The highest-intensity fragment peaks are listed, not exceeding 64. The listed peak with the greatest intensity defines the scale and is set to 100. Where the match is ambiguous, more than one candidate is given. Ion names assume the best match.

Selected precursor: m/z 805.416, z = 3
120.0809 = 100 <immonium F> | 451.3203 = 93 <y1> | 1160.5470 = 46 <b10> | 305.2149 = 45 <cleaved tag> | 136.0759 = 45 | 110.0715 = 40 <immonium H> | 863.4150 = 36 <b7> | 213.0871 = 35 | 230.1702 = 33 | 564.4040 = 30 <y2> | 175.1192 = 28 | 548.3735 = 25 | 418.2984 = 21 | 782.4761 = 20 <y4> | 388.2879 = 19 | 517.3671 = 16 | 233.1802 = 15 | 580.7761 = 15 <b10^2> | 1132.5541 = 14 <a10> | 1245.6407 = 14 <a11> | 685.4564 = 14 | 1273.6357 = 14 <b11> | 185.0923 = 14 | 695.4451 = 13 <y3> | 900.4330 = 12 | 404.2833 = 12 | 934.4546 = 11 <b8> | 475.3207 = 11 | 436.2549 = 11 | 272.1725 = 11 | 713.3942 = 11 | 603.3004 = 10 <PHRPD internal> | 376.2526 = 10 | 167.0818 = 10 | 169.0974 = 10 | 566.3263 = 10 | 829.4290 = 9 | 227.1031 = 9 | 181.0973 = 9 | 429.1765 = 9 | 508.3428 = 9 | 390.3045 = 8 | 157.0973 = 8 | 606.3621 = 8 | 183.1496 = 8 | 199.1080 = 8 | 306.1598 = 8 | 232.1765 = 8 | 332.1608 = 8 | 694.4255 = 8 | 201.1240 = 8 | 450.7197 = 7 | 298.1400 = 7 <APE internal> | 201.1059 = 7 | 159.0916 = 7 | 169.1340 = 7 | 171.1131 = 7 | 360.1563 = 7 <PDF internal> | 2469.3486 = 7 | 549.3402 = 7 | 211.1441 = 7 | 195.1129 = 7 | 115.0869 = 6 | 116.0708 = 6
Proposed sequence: (+42.01)-AFPHRPDAPELPDFSMLK(+304.21) (prob. 90%)
PTMs: acetylation on the N-terminus and a TMTpro tag on K18
Formula: C105[13C]7H169N25[15N]2O30S
Matched intensity: 47%
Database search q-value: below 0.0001
Protein: Vacuolar protein sorting-associated protein 33B (VPS33B, Q9H267)
Location: 2-19
Organism: Homo sapiens
Neutral mass: 2413.226 Da
Order not fixed by the main ion series: A1-D7, P9-E10, P12-F14

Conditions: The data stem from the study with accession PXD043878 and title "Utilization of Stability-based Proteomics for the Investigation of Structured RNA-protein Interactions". Organism of origin: Homo sapiens. Recorded for this sample: strain: LNCaP; material: nuclear lysate. Digest: trypsin. Data were collected with HCD fragmentation on Orbitrap Exploris 480.